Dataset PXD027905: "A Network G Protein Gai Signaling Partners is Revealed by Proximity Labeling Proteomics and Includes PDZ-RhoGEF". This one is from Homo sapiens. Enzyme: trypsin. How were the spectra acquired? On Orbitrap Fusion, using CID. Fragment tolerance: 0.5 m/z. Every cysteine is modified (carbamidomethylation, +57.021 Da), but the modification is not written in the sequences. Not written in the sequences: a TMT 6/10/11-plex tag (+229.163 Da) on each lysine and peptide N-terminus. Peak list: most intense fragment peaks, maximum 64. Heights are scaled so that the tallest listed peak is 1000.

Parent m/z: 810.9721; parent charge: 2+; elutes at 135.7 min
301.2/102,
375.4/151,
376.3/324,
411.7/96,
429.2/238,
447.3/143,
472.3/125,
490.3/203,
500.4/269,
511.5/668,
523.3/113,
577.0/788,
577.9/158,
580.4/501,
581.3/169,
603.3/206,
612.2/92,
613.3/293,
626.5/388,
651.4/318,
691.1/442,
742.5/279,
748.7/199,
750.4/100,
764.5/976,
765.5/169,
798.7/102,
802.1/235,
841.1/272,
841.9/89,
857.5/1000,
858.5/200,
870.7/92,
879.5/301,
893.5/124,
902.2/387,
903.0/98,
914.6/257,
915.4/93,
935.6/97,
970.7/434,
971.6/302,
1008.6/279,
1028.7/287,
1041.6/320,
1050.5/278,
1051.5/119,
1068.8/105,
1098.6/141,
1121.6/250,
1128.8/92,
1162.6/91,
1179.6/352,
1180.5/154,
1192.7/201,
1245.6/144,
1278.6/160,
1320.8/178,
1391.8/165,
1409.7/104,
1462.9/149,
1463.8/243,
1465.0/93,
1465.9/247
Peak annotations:
376.3: y(1)
523.3: y(2)
580.4: y(3)
651.4: y(4)
764.5: y(5)
879.5: y(6)
1008.6: y(7)
1121.6: y(8)
1192.7: y(9)
1320.8: y(10)
301.2: b(1)
429.2: b(2)
500.4: b(3)
613.3: b(4)
742.5: b(5)
857.5: b(6)
970.7: b(7)
1041.6: b(8)
1098.6: b(9)
1245.6: b(10)
472.3: a(3)
802.1: p-18^2
581.3: y(3) isotope
765.5: y(5) isotope
858.5: b(6) isotope
971.6: b(7) isotope
Leading candidate: AQALEDLAGFK
Assignment confidence: 0.50
Not ruled out: AQAIEDLAGFK (0.50)